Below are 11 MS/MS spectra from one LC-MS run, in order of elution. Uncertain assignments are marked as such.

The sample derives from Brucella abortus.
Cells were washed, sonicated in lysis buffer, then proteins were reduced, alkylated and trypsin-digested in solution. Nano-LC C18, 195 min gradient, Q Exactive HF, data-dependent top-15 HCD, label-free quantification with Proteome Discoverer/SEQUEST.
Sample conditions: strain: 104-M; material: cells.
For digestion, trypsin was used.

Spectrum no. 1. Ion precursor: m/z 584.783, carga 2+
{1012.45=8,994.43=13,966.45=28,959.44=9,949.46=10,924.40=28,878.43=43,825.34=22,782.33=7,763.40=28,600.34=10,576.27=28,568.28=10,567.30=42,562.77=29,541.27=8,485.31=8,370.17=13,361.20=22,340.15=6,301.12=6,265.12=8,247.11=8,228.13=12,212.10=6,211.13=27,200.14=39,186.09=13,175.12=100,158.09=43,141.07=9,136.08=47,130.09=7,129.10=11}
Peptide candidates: no peptide assigned

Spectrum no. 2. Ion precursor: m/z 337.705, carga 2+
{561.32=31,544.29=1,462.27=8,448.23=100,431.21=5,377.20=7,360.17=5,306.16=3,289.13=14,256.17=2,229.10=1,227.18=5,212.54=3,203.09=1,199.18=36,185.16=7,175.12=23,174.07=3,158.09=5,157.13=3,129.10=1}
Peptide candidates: none found

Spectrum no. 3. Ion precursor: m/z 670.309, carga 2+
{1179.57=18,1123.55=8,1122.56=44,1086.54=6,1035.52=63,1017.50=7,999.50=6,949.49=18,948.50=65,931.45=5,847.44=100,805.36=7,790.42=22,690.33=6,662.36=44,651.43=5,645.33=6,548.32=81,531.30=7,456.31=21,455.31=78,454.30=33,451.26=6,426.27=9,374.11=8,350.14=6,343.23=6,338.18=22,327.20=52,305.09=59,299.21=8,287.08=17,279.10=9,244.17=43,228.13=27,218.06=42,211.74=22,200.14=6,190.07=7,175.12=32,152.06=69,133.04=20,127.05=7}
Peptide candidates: no peptide assigned

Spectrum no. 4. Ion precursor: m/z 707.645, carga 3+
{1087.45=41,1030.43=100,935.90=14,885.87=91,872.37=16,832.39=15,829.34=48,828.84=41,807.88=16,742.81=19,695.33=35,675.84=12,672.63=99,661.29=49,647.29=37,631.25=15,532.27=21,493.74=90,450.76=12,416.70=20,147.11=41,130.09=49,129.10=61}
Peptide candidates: unassigned

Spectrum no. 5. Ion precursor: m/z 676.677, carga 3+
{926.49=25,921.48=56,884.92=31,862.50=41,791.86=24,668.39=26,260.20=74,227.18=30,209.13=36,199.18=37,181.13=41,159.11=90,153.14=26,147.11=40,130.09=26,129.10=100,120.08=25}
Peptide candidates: {"SVSKDDEEVLSHLEAELK": "60%"}
Ion assignments:
y1-H2O: 129.10
y1-NH3: 130.09
y1: 147.11
a2: 159.11
y2: 260.20
b16++: 884.92
y16++: 921.48
y8: 926.49

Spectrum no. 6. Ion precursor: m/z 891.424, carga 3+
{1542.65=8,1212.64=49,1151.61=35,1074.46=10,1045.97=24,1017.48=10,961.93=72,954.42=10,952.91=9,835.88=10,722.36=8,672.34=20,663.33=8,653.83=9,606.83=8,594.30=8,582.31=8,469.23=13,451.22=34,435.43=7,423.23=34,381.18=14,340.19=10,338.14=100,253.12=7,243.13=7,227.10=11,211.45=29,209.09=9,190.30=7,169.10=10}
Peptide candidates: unknown

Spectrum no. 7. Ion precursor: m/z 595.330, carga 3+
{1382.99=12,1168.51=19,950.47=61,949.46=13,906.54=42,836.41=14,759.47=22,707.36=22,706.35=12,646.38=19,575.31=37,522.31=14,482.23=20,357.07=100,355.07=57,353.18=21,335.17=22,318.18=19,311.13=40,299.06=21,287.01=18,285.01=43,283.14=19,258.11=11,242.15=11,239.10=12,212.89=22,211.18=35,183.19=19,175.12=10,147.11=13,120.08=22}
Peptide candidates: {"EAGAILEGHFILTSGLR": "90%"}
Ion assignments:
immonium F: 120.08
y1: 175.12
int(GAI): 242.15
b3: 258.11
b4-H2O: 311.13
y9++: 522.31
y6: 646.38
y7: 759.47
y8: 906.54

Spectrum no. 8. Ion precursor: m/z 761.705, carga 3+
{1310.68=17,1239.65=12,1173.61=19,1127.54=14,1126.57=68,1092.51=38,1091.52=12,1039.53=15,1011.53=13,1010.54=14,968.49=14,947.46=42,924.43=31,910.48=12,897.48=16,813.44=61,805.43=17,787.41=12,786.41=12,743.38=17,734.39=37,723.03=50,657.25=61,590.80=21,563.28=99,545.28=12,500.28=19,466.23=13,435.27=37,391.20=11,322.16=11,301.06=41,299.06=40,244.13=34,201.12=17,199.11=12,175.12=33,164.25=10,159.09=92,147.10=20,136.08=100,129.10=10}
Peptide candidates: no reliable match

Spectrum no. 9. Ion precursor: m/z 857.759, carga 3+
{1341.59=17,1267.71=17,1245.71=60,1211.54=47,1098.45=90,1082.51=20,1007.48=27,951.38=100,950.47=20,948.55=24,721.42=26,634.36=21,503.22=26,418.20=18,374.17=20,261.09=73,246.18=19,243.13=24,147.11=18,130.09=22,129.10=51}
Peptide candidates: none found
A peptide near this m/z would explain some peaks: MEIELFGTEMDGGER [z=2] - b2 261.09, b3 374.17, y4 418.20, b4 503.22, y9 951.38, y10 1098.45, y11 1211.54

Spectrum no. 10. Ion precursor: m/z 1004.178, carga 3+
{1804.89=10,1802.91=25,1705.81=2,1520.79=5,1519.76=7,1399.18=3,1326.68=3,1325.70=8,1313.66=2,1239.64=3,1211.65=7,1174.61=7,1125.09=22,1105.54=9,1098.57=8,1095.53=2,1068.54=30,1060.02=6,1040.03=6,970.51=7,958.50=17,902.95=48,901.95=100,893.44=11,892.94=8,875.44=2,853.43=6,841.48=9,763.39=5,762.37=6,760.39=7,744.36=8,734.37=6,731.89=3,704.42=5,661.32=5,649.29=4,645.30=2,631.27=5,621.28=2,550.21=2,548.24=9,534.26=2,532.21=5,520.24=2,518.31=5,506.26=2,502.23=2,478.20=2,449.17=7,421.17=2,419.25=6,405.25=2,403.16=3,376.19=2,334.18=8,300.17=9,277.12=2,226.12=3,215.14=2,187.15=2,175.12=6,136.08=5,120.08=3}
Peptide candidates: unknown

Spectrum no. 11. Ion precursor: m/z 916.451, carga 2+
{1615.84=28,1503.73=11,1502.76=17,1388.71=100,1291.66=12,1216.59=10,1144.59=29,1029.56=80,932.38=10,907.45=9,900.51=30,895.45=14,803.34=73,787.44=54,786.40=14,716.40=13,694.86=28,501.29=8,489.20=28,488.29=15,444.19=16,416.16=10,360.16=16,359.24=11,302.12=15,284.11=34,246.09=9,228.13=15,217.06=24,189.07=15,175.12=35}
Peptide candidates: no peptide assigned